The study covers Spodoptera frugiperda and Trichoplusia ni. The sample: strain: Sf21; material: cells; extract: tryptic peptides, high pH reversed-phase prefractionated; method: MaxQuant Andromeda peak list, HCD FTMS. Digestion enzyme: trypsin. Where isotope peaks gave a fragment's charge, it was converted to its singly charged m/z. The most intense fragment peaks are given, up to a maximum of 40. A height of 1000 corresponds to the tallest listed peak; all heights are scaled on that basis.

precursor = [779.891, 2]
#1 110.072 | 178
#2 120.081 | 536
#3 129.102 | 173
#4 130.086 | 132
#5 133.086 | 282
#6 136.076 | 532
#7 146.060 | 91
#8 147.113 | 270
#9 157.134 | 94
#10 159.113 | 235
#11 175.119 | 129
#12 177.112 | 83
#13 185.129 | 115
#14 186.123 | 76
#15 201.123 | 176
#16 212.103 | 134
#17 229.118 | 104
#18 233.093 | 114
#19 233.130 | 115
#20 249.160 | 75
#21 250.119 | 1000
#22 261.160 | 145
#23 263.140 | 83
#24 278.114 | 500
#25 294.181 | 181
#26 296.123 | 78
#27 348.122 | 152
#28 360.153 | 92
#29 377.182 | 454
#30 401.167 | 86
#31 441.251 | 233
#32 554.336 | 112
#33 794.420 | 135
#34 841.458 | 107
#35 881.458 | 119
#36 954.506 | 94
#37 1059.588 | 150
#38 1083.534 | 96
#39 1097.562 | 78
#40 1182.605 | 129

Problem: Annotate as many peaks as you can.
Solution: 120.08 [Imm-F], 129.10 [y1-18], 130.09 [y1-17], 136.08 [Imm-Y], 147.11 [y1], 201.12 [internal VE-28], 229.12 [internal VE], 250.12 [a2], 261.16 [internal IF], 263.14 [internal YV], 278.11 [b2], 294.18 [y2], 360.15 [b3-17], 377.18 [b3], 401.17 [internal VEDG], 441.25 [y3], 554.34 [y4], 1083.53 [y9], 1182.61 [y10]

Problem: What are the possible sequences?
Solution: NYVVEDGDIIFFK
Match confidence: secure

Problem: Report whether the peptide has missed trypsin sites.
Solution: No missed cleavages.

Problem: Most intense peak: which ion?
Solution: The peak at m/z 250.119 comes from a2, that is, the first 2 residues (NY), charge 1+, minus CO.